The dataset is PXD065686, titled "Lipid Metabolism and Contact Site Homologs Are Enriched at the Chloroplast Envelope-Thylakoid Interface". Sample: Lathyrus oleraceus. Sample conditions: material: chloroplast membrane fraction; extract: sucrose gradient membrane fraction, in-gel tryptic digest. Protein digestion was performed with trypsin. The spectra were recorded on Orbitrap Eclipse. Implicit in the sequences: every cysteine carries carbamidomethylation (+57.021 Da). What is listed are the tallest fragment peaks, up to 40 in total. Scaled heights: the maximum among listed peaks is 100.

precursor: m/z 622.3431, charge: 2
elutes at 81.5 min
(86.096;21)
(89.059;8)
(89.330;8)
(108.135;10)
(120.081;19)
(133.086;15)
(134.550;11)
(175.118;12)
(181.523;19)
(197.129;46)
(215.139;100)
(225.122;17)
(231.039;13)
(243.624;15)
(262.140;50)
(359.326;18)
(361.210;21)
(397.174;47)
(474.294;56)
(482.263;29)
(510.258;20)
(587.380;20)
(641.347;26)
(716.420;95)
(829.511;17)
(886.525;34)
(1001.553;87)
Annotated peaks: no ion series assigned
Hits: not identified
Observed mass: 1242.672 Da